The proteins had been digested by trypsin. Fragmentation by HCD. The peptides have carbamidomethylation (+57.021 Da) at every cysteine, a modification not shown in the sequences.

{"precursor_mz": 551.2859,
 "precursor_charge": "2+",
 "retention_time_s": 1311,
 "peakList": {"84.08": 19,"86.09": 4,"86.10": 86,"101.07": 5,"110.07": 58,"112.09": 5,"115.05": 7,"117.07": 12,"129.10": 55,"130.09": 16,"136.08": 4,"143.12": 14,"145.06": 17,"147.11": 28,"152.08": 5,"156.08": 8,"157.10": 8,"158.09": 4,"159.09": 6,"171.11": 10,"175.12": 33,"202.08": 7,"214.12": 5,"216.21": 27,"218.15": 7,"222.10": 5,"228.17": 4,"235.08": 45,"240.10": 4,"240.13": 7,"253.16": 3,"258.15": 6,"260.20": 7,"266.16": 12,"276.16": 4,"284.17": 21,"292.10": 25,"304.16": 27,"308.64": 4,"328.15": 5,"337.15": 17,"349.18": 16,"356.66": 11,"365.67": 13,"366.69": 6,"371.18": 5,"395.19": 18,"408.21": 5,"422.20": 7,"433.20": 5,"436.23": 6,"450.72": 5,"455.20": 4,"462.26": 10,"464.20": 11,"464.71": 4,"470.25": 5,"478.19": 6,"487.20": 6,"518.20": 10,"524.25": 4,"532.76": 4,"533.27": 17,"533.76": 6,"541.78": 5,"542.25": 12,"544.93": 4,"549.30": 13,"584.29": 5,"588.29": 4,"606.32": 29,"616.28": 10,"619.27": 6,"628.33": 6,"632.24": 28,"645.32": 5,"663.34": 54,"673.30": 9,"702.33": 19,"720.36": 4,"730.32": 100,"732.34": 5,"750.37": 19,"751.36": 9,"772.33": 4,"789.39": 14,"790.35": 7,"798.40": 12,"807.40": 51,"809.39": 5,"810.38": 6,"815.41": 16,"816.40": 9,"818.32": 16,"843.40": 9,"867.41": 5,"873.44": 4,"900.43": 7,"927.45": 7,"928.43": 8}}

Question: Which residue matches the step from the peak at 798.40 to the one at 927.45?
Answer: The difference is 129.05, which corresponds to glutamate (E), residue mass 129.04.

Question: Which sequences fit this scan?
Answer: GVGLRGEEER, 99%

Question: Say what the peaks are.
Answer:
  86.10 imm L/I
  112.09 imm R-NH3
  129.10 a2
  157.10 b2
  158.09 y1-NH3
  175.12 y1
  214.12 b3
  304.16 y2
  433.20 y3
  619.27 y5
  798.40 b8
  927.45 b9
  928.43 y8-NH3

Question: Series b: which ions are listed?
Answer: b2, b3, b8 and b9.

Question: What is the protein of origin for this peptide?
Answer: Ufm1-specific protease 1 (Ufsp1, Q9CZP0), residues 124 to 133.